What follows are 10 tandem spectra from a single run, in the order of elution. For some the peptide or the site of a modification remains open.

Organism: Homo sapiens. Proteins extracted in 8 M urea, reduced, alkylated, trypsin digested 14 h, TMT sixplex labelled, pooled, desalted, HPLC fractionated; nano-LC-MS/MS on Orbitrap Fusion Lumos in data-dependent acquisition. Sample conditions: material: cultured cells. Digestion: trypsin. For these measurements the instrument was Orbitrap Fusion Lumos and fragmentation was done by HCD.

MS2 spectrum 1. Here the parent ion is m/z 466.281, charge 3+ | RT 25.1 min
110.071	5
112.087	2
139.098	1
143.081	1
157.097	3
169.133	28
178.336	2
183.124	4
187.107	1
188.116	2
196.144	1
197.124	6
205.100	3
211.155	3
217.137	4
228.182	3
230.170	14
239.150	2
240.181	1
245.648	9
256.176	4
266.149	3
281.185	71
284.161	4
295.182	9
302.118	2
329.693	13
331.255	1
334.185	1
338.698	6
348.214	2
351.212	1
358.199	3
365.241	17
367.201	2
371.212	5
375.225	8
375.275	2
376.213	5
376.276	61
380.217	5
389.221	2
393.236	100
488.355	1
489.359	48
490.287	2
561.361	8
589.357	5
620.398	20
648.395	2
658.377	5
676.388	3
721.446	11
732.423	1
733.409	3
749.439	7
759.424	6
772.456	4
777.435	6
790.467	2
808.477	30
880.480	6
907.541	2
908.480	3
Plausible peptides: unknown
Precursor neutral mass: 1395.821 Da

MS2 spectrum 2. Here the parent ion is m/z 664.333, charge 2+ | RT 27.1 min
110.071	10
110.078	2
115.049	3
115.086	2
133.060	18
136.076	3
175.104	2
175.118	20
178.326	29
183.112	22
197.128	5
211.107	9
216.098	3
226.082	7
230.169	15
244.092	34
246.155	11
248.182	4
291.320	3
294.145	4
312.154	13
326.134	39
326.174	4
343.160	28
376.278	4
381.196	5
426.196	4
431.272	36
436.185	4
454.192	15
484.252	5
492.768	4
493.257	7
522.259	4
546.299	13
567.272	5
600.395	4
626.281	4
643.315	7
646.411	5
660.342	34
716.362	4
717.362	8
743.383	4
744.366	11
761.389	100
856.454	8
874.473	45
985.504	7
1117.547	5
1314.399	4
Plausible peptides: not identified
Precursor neutral mass: 1326.651 Da

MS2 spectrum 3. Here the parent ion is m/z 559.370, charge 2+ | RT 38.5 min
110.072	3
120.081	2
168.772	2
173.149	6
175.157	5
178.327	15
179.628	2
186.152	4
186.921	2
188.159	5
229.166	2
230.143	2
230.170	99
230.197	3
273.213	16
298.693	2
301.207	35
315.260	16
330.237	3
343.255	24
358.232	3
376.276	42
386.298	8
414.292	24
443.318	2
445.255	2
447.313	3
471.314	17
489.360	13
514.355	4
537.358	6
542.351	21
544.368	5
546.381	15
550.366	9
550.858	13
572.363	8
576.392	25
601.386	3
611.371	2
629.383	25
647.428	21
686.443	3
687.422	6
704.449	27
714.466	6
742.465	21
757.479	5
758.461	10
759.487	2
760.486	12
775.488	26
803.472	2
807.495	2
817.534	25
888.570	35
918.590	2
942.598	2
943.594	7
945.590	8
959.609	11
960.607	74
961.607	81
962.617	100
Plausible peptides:
1. (tmt)-LAGASLK(tmt) (prob. 0.40)
2. (tmt)-LGAASLK(tmt) (prob. 0.20)
The order of two neighbouring residues is in doubt.
Precursor neutral mass: 1116.725 Da
Marked peaks (first sequence): 230.170 [cleaved tag], 376.276 [y1], 704.449 [y5], 775.488 [y6], 576.392 [y3], 629.383 [b5], 414.292 [b2], 343.255 [b1], 647.428 [y4], 542.351 [b4], 742.465 [b6], 471.314 [b3], 315.260 [a1], 489.360 [y2], 550.858 [precursor-NH3²⁺], 758.461 [y6-NH3], 550.366 [precursor-H2O²⁺], 386.298 [a2], 687.422 [y5-NH3], 757.479 [y6-H2O], 514.355 [a4], 686.443 [y5-H2O], 601.386 [a5], 611.371 [b5-H2O], 443.318 [a3]

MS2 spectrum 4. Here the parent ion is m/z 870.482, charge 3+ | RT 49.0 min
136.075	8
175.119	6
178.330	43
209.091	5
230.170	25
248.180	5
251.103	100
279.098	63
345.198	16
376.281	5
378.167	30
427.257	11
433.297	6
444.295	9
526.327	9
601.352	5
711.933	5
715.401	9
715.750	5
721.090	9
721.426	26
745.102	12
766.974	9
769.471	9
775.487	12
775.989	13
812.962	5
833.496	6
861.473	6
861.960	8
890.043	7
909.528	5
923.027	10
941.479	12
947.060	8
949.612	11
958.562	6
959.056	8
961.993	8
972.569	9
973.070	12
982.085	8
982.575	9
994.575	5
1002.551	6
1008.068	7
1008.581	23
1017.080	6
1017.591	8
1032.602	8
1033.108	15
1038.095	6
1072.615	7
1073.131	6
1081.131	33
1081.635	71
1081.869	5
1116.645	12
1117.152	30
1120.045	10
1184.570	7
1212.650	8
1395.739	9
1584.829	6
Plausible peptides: no reliable match
Precursor neutral mass: 2608.424 Da

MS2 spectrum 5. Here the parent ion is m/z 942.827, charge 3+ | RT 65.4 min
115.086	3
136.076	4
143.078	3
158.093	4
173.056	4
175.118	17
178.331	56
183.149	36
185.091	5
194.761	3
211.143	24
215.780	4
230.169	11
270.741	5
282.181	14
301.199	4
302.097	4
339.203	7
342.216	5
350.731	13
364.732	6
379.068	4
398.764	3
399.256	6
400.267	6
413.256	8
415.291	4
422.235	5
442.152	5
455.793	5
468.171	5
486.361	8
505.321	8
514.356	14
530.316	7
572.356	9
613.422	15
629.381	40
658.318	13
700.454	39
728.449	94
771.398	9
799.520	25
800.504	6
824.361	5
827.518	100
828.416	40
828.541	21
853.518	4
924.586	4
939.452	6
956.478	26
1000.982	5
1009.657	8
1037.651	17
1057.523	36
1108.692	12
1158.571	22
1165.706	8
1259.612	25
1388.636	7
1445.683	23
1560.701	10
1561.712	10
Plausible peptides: unassigned
Precursor neutral mass: 2825.459 Da

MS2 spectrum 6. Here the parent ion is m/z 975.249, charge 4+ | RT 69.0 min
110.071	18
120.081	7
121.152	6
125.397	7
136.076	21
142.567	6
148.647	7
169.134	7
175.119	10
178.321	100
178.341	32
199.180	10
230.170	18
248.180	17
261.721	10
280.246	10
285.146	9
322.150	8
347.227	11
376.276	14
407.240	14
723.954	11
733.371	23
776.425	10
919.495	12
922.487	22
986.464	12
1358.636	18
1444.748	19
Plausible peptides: no peptide assigned
Precursor neutral mass: 3896.967 Da

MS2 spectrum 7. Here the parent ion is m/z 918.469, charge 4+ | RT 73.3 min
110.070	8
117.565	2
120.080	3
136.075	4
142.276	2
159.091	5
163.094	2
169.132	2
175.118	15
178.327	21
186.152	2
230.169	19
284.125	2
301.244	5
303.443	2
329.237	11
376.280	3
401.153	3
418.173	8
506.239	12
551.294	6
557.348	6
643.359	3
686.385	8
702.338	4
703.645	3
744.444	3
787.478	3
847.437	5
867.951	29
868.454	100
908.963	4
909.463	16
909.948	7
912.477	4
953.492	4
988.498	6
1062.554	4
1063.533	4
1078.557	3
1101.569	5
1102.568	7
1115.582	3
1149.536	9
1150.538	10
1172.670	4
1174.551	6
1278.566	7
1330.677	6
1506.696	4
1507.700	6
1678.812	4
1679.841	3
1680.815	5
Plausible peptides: no peptide assigned
Precursor neutral mass: 3669.847 Da

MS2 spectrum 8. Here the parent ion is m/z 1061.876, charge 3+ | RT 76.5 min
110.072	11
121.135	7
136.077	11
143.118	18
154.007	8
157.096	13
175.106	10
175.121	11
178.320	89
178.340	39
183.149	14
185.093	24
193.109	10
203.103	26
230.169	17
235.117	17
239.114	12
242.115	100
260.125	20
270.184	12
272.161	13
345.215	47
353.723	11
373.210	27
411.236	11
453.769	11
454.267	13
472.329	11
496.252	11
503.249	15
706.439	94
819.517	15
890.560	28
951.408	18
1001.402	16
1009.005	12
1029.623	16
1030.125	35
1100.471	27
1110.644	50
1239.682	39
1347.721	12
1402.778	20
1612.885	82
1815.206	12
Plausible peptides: no reliable match
Precursor neutral mass: 3182.606 Da

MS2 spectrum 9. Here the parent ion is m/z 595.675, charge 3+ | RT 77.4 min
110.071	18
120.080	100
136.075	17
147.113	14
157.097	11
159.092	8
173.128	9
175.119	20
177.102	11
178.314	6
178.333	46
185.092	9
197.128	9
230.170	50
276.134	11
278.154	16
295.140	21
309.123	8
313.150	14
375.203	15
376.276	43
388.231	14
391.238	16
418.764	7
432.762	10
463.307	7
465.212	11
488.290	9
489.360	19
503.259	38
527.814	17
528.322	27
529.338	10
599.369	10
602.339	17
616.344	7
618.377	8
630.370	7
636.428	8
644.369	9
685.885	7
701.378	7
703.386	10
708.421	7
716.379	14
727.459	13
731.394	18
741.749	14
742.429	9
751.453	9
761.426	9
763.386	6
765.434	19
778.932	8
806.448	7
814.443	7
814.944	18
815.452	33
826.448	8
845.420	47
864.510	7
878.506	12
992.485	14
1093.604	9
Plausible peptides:
1. (tmt)-WSVEFRDFLK(tmt) (prob. 0.90)
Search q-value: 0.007; Precursor neutral mass: 1784.003 Da; Residues the ladder does not order: W1-E4, F5-R6
Marked peaks: 120.080 [imm(F)], 230.170 [cleaved tag], 376.276 [y1], 489.360 [y2], 731.394 [b4], 527.814 [y6²⁺], 751.453 [y4], 159.092 [imm(W)], 636.428 [y3]

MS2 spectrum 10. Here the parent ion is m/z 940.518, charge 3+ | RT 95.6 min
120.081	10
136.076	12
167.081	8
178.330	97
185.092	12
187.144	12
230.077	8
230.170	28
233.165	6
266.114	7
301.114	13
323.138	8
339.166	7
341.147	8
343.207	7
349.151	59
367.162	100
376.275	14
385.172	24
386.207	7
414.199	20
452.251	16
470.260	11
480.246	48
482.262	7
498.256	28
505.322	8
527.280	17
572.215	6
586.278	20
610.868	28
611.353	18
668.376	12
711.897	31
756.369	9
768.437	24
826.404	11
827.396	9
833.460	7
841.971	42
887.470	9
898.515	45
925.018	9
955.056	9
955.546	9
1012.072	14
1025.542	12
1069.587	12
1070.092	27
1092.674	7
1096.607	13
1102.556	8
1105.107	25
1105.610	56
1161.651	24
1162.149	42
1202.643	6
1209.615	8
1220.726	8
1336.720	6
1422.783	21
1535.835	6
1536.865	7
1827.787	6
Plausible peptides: none found
Precursor neutral mass: 2818.532 Da